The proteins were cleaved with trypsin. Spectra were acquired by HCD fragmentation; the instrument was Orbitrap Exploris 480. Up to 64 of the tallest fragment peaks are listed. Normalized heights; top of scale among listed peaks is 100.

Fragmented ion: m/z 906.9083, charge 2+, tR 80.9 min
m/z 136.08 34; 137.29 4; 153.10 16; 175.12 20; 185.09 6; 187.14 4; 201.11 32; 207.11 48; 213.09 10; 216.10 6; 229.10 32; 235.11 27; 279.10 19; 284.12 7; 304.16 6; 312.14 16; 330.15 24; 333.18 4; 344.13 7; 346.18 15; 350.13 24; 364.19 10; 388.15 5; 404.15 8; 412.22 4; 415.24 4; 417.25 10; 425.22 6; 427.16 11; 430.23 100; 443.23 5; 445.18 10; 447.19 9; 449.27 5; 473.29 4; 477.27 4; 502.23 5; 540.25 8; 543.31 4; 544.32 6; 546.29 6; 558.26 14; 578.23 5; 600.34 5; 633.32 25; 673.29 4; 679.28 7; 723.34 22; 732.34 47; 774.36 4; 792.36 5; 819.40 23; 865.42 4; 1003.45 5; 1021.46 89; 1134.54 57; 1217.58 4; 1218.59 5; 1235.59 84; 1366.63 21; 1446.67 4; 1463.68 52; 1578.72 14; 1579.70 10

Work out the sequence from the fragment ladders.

In neutral form, the 2+ precursor at m/z 906.9083 has a mass of 1811.802 Da.

Start at 19.018 (water plus a proton) and follow the y series from the C-terminus:
y1 175.12: +156.10 = R
y2 304.16: +129.04 = E
y3 417.25: +113.09 = L/I
y4 546.29: +129.04 = E
y5 633.32: +87.03 = S
y6 819.40: +186.08 = W
y8 1021.46: +202.06 = maybe A + M, or C + V, or D + S; order not shown
y9 1134.54: +113.08 = L/I
y10 1235.59: +101.05 = T
y11 1366.63: +131.04 = M
y12 1463.68: +97.05 = P
y13 1578.72: +115.04 = D
Delta mass, final y ion to intact peptide (MH+): 234.09 = maybe A + Y, or F + S; order not shown

b ladder, read from the N-terminal end, beginning with a proton (1.007):
b2 235.11: +234.10 = maybe A + Y, or F + S, or H + P; order not shown
b3 350.13: +115.02 = D
b4 447.19: +97.06 = P
b5 578.23: +131.04 = M
b6 679.28: +101.05 = T
b7 792.36: +113.08 = L/I

Combined: (234.10 Da)DPMTL(202.06 Da)WSELER. These steps give only the mass of each gap. Read L as L or I.

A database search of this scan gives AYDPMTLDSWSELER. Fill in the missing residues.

234.10: AY, 234.100 by calculation
202.06: DS, 202.059 by calculation
Calculated mass 1811.804 Da; observed 1811.802 Da.

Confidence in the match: 0.99
Annotation: immonium Y at 136.08, y1 at 175.12, DP-28 internal at 185.09, PM-28 internal at 201.11, a2 at 207.11, DP internal at 213.09, PM internal at 229.10, b2 at 235.11, YD internal at 279.10, y2 at 304.16, PMT-18 internal at 312.14, PMT internal at 330.15, DPM internal at 344.13, b3 at 350.13, y3 at 417.25, PMTL internal at 443.23, DPMT internal at 445.18, b4 at 447.19, y8-18^2 at 502.23, y4 at 546.29, PMTLD internal at 558.26, b5 at 578.23, y5 at 633.32, b6 at 679.28, y12-18^2 at 723.34, y12^2 at 732.34, b7-18 at 774.36, b7 at 792.36, y6 at 819.40, y8-18 at 1003.45, y8 at 1021.46, y9 at 1134.54, y10-18 at 1217.58, y10-18+i at 1218.59, y10 at 1235.59, y11 at 1366.63, y12 at 1463.68, y13 at 1578.72